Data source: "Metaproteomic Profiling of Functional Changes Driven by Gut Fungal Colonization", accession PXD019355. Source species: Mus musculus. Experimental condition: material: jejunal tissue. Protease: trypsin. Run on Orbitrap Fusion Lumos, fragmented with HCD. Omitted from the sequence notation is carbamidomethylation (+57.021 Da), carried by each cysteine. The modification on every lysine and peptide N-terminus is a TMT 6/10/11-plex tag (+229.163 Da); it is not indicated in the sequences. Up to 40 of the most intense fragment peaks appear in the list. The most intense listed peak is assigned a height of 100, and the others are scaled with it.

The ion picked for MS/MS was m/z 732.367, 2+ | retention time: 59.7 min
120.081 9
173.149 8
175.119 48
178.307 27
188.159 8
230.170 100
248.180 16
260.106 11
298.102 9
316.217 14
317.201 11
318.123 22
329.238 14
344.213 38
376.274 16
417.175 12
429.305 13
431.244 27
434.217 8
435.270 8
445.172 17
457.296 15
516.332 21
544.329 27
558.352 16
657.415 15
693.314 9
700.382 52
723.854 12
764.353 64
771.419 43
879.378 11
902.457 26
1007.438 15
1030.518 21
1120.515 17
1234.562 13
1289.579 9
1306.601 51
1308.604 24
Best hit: NLQDAMQVCR
Match confidence: 0.99
Modified residues: only the fixed ones; Formula: C56[13C]4H103N18[15N]O19S2; Calculated mass: 1462.7224 Da; Explained intensity: 60%; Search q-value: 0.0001; Organism: Mus musculus; Observed mass: 1462.719 Da
Explained peaks: 175.119 y1; 230.170 tag ion; 260.106 internal MQ; 316.217 a1; 318.123 y2-NH3; 344.213 b1; 429.305 a2; 434.217 y3; 457.296 b2; 693.314 y5; 700.382 b4; 723.854 precursor-NH3 2+; 764.353 y6; 771.419 b5; 879.378 y7; 902.457 b6; 1007.438 y8; 1030.518 b7; 1120.515 y9